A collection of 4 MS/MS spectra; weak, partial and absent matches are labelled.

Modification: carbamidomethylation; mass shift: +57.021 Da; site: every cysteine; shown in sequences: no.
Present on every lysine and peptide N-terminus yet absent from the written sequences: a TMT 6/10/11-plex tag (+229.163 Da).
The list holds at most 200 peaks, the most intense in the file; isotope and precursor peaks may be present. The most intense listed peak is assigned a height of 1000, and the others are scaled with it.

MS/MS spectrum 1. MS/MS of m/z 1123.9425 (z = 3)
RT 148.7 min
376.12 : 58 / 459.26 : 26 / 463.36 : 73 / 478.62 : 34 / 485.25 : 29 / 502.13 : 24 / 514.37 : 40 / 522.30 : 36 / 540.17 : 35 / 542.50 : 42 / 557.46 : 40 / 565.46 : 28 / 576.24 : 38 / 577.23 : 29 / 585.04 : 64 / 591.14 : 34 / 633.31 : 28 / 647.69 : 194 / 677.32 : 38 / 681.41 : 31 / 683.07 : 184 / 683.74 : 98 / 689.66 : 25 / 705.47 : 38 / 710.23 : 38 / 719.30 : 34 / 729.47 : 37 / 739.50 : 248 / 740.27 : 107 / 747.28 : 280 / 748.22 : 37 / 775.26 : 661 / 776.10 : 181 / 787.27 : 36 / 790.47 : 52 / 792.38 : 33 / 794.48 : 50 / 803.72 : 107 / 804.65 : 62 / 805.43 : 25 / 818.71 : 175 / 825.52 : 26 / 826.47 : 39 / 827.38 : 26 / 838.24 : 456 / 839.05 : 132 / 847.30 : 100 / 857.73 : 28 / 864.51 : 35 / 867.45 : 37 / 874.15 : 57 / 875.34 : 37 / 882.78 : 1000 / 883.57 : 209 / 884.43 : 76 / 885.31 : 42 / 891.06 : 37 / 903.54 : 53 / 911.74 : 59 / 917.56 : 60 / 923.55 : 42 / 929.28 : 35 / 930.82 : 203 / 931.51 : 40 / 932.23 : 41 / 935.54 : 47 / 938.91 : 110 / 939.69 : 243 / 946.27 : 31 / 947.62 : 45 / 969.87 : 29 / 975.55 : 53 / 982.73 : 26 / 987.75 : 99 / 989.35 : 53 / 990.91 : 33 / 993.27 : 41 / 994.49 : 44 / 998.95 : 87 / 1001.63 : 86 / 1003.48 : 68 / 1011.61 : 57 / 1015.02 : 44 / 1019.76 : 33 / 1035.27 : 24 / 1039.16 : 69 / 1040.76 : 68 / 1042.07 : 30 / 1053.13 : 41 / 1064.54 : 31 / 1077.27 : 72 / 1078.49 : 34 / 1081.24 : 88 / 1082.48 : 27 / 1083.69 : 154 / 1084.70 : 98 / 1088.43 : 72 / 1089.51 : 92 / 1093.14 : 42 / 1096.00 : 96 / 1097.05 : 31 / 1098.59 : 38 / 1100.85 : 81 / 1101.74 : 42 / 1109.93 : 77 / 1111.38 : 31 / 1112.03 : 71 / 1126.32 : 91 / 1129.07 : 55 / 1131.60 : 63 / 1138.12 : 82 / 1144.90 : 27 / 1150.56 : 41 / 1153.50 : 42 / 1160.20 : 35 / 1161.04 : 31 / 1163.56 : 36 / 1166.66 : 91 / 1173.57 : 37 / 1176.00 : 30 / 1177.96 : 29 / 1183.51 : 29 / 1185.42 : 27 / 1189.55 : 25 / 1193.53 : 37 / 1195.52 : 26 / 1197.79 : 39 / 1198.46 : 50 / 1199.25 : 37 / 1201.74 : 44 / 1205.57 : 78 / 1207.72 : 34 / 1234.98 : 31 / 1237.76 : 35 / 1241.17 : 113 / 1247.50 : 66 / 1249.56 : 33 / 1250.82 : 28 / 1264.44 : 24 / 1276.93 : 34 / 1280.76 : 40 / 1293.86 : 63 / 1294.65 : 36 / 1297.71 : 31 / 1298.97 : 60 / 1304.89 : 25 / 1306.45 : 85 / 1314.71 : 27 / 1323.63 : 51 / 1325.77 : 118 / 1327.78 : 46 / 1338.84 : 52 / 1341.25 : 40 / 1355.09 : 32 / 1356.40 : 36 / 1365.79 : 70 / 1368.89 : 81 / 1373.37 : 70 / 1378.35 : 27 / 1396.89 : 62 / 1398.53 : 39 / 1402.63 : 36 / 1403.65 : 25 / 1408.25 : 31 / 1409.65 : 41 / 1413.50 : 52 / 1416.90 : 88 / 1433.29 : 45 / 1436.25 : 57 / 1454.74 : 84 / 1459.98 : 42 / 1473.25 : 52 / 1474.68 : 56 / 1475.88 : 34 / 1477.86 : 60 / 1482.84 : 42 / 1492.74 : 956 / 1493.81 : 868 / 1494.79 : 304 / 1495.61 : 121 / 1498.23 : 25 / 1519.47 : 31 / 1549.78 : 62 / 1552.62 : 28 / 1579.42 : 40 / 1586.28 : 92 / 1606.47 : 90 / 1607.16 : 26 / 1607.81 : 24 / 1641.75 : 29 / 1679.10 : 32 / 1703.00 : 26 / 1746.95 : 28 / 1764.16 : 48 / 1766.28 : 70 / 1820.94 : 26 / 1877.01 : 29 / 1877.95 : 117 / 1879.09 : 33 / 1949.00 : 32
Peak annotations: 463.36 is y2 +SK, 935.54 is y6, 747.28 is y10++, 1096.00 is y18++, 825.52 is b5, 1083.69 is b7 +EE, 1293.86 is b9 +PL, 683.07 is b10++ +A, 1477.86 is b11 +L, 739.50 is b11++, 775.26 is b12++ +A, 818.71 is b13++ +S, 847.30 is b14++ +G, 882.78 is b15++ +A, 1877.01 is b16 +L, 987.75 is b17++ +P, 1138.12 is b19++ +DW, 1454.74 is b24++, 838.24 is b14-H2O++, 1084.70 is b7 M+1
Possible sequences:
1. ILQQIEEPLALASGALPDWCEQ(+0.98)LTSK, 80%
2. ILQQIEEPLALASGALPDWCEQLTSK via the M+1 peak, 10%

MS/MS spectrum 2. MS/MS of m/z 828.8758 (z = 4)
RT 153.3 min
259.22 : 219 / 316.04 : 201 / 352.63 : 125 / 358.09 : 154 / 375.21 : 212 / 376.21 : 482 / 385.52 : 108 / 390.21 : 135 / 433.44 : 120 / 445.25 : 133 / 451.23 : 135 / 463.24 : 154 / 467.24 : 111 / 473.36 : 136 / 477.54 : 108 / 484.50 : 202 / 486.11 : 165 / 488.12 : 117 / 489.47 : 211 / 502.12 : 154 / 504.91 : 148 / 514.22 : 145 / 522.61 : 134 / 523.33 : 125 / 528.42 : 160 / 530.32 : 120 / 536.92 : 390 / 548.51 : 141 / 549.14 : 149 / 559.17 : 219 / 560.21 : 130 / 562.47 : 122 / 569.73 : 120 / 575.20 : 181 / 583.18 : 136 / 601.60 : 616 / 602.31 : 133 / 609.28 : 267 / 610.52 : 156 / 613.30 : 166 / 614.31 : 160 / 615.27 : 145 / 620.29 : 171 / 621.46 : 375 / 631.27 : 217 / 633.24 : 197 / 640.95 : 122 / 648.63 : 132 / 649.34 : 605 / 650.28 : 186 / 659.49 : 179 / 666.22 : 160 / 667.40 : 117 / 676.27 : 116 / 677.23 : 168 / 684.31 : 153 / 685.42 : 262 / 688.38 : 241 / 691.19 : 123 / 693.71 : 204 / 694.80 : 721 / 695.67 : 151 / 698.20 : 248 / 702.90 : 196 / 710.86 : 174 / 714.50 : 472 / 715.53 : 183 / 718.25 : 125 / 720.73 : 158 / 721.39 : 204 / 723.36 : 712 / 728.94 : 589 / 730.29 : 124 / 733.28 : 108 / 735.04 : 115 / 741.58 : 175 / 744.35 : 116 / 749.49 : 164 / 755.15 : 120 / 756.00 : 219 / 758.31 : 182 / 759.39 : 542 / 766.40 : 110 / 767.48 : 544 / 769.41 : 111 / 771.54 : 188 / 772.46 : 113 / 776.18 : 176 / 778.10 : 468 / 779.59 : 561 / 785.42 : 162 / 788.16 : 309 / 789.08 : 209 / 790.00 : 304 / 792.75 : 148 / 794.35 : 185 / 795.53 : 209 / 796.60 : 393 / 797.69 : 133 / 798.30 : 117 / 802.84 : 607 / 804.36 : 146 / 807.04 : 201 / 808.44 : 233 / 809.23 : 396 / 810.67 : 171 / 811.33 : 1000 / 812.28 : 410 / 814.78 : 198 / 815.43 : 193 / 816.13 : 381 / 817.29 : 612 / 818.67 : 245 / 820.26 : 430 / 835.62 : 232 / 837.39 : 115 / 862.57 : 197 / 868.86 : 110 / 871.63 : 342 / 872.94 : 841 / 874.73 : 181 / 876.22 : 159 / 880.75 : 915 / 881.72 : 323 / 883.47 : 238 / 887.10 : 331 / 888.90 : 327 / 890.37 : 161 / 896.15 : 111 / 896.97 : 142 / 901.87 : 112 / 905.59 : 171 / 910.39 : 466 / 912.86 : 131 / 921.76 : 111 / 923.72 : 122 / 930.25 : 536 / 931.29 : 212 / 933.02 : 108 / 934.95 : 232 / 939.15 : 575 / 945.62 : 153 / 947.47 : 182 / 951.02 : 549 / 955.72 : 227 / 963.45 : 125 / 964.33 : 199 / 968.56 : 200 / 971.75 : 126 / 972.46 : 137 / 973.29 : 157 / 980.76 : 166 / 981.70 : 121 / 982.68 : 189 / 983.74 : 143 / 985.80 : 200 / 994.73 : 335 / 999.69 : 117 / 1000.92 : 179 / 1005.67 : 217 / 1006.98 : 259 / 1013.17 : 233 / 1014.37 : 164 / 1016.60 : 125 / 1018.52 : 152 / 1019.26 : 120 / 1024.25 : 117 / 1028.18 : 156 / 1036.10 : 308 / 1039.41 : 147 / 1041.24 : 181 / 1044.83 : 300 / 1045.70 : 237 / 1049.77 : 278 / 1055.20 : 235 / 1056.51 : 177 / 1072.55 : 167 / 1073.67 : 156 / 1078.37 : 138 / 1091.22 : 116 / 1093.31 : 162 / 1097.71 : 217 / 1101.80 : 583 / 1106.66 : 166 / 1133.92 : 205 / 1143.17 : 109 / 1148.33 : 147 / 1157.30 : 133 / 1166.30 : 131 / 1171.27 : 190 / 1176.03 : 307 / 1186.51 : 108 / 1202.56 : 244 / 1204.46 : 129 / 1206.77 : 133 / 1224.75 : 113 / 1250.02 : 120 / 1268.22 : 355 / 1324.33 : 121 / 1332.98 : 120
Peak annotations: 463.24 is y4, 649.34 is y6 +GE, 778.10 is y7 +E, 964.33 is y9 +EG, 1093.31 is y10 +E, 601.60 is b4, 714.50 is b5 +L, 771.54 is b6 +G, 971.75 is b8 +EA, 880.75 is b15++, 930.25 is b16++ +V, 994.73 is b17++ +E, 1268.22 is b22++, 871.63 is b15-H2O++, 1101.80 is b19-H2O++, 650.28 is y6 M+1, 715.53 is b5 M+1, 772.46 is b6 M+1
Possible sequences:
1. AVNSLGEATCTAELIVETMEEGEGEGEEE, 90%
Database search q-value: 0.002

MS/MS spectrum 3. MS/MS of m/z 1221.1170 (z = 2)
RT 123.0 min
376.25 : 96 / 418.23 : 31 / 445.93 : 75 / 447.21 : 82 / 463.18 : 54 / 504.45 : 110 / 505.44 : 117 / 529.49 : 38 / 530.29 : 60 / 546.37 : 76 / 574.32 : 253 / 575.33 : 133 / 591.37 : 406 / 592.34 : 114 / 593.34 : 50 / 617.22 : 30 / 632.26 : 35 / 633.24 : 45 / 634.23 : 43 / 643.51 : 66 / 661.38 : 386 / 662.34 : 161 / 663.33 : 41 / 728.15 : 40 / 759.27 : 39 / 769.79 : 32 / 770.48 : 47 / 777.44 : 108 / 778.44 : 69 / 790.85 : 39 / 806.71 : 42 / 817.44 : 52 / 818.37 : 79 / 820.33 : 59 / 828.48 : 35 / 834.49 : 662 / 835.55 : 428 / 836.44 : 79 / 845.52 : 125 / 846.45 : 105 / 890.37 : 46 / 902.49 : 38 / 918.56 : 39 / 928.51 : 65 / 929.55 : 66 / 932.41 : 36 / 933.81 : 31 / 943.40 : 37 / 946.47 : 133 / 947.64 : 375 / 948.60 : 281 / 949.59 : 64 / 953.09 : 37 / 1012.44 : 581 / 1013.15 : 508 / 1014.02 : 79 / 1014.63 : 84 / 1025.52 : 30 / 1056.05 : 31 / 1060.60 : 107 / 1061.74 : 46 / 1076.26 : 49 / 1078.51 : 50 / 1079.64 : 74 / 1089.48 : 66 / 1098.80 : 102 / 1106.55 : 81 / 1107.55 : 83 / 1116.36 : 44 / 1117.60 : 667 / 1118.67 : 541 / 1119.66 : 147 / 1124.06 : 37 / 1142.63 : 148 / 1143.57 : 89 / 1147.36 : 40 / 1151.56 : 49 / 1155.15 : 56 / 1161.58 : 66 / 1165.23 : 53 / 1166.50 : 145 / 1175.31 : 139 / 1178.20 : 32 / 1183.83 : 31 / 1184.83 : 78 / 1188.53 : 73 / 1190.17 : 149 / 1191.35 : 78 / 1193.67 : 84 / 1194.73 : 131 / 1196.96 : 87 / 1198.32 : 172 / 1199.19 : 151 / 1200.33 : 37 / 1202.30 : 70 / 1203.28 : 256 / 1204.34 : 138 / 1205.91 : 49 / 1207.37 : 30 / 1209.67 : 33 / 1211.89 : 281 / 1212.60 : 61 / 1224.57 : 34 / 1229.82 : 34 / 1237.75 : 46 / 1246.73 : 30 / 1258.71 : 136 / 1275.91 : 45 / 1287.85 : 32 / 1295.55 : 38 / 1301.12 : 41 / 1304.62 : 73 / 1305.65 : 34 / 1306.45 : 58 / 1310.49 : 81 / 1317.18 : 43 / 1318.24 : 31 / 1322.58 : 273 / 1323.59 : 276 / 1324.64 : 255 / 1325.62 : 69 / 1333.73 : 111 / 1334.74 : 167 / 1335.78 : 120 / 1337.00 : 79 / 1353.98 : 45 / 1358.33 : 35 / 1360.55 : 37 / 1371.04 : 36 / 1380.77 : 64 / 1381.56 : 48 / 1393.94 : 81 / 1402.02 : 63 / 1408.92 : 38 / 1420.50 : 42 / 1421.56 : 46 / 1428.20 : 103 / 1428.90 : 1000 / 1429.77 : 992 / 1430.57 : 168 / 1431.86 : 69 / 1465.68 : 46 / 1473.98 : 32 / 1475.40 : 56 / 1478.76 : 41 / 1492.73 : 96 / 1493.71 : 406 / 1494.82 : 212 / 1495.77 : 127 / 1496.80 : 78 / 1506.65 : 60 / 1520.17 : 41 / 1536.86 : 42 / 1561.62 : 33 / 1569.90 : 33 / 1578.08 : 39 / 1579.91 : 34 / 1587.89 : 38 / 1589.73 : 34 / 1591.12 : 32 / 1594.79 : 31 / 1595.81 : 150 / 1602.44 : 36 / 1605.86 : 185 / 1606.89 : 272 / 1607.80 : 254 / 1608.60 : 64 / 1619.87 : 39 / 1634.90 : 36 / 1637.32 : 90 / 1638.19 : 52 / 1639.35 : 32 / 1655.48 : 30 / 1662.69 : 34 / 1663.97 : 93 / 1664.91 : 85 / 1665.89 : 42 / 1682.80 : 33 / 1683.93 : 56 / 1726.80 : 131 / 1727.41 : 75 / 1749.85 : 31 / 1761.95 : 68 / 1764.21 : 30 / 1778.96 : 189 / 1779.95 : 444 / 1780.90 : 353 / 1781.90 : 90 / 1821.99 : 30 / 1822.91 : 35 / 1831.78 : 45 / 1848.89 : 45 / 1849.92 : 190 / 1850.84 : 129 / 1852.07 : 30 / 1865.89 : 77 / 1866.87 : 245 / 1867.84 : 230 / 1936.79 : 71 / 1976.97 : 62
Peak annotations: 376.25 is y1 +K, 504.45 is y2 +Q, 591.37 is y3 +S, 777.44 is y4 +W, 834.49 is y5 +G, 947.64 is y6 +L, 1060.60 is y7 +L, 1117.60 is y8 +G, 1246.73 is y9 +E, 1333.73 is y10 +S, 1493.71 is y11 +C, 1594.79 is y12 +T, 1778.96 is y14 +PS, 1865.89 is y15 +S, 574.32 is b3 +DTQ, 661.38 is b4 +S, 845.52 is b6 +PS, 946.47 is b7 +T, 1106.55 is b8 +C, 1193.67 is b9 +S, 1322.58 is b10 +E, 1492.73 is b12 +GL, 1605.86 is b13 +L, 1976.97 is y16-NH3, 828.48 is b6-NH3, 928.51 is b7-H2O, 1089.48 is b8-NH3, 1304.62 is b10-H2O, 418.23 is a2, 546.37 is a3, 918.56 is a7, 1078.51 is a8, 592.34 is y3 M+1, 662.34 is b4 M+1, 778.44 is y4 M+1, 835.55 is y5 M+1, 948.60 is y6 M+1, 1061.74 is y7 M+1, 1118.67 is y8 M+1, 1323.59 is b10 M+1, 1494.82 is y11 M+1
Possible sequences:
1. DTQSPSTCSEGLLGWSQK via the M+2 peak, 99%
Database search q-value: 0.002

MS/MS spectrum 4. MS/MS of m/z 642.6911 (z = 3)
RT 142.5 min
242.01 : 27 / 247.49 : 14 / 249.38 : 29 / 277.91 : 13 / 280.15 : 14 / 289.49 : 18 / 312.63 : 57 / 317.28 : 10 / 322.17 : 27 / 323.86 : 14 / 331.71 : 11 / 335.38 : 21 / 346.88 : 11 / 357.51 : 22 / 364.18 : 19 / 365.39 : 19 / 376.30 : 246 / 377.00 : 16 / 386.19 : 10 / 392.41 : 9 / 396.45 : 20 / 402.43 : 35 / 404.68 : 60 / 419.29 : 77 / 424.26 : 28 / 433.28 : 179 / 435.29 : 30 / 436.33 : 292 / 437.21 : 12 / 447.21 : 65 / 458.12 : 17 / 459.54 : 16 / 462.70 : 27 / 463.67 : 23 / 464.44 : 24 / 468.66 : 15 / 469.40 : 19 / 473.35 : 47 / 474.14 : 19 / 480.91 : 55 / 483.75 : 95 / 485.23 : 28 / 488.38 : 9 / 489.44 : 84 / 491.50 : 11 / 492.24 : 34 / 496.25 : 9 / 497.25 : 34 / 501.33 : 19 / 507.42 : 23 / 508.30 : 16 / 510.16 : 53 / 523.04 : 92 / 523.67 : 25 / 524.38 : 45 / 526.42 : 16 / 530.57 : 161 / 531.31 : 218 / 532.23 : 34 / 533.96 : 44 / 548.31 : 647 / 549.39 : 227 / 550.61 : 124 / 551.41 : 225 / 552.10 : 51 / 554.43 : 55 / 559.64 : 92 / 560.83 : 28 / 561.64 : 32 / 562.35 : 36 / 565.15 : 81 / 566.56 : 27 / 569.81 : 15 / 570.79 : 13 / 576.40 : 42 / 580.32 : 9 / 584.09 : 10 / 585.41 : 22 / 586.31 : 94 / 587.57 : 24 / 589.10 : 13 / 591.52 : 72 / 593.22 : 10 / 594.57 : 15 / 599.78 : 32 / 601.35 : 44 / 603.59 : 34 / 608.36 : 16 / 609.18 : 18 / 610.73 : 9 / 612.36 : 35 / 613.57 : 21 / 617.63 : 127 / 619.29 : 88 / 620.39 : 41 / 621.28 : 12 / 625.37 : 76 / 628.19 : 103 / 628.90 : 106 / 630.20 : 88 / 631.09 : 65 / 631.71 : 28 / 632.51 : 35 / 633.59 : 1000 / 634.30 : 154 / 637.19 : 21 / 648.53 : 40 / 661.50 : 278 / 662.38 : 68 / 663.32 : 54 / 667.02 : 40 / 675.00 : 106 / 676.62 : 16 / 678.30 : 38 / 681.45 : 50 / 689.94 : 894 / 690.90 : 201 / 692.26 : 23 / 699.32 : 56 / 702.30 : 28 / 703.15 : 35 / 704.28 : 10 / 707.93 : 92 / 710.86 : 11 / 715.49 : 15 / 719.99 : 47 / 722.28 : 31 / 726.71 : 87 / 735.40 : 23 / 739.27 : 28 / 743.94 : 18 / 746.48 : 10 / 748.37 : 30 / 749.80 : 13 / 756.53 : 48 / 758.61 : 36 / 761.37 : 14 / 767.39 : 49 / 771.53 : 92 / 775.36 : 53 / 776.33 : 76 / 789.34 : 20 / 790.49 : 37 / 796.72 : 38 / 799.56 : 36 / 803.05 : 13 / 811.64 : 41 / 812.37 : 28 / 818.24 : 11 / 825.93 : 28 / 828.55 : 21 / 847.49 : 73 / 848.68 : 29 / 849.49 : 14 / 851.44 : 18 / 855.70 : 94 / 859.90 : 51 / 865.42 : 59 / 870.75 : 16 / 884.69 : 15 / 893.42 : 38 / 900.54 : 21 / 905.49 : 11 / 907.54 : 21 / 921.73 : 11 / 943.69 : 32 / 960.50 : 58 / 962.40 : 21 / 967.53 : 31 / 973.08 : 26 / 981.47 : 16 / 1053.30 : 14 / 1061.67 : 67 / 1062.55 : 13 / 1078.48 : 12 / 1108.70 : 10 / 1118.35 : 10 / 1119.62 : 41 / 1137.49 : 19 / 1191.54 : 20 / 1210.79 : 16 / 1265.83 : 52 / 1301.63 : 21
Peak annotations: 376.30 is y1 +K, 548.31 is y3 +N(+0.98)G, 661.50 is y4 +L, 865.42 is y6 +GF, 483.75 is y7++ +T, 492.24 is b2 +MM, 847.49 is b5 +QIN, 960.50 is b6 +L, 559.64 is b8++ +TG, 633.59 is b9++ +F, 689.94 is b10++ +L, 433.28 is y2 or y6++, 549.39 is y3 M+1, 662.38 is y4 M+1, 848.68 is b5 M+1
Possible sequences:
1. MMQINLTGFLN(+0.98)GK, 99%
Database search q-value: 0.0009

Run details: Species sampled: Homo sapiens. The study used BioID2 proximity labeling in intact cells to find proteins that selectively interact with the GTP-bound (active) form of Gαi1. Biotinylated proteins from cells expressing BioID2-tagged Gαi1 constructs, including a constitutively active mutant, were compared by TMT 10-plex quantitative proteomics. All conditions are multiplexed in one pooled, fractionated sample. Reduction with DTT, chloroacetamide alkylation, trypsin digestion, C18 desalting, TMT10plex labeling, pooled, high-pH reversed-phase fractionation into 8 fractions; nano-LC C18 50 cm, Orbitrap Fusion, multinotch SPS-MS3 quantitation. The sample was digested using trypsin. The instrument was Orbitrap Fusion, and the fragmentation method was CID. Fragment m/z values are accurate only to about 0.5.